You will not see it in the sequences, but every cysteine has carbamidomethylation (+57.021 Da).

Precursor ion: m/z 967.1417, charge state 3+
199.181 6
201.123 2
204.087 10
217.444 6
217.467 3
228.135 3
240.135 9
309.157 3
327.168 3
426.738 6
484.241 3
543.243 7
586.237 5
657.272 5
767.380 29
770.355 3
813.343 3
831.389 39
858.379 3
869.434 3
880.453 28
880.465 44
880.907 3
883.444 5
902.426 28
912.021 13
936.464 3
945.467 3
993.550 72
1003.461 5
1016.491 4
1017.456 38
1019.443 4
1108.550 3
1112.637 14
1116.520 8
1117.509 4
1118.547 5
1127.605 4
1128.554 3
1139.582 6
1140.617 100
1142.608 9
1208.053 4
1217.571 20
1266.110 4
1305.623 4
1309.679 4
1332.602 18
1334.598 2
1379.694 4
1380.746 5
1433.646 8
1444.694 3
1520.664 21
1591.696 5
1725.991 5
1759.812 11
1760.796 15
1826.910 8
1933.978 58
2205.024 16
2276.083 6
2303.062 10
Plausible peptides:
* RDHSTGLLLFPAASTDTVDAPSYSSYK, high, 99%
Elemental formula: C128H195N33O44 | Monoisotopic mass: 2898.4036 Da | Precursor error: -0.1 ppm | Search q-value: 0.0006 | Source protein: Envoplakin (evplb, A0AC58J0P1) | Location: 1980-2006 | Species: Danio rerio | Neutral mass: 2898.403 Da
Fragment assignments: 201.123 is internal-TV; 240.135 is internal-PAA; 327.168 is internal-PAAS; 484.241 is y4; 543.243 is internal-PAASTD; 767.380 is b7; 831.389 is y7; 880.465 is b8; 883.444 is b17-H2O^2; 902.426 is y8; 993.550 is b9; 1017.456 is y9; 1116.520 is y10; 1118.547 is b22-NH3^2; 1140.617 is b10; 1217.571 is y11; 1332.602 is y12; 1433.646 is y13; 1759.812 is y17

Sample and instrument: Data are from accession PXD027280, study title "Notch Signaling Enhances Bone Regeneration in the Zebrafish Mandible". The biological source of the sample is Danio rerio. Sample conditions: material: regenerating mandible tissue. Peptides were generated by digestion with trypsin. The spectra were recorded on Q Exactive HF. Multiply charged fragments may be listed at their singly charged m/z, since the data were charge-deconvoluted.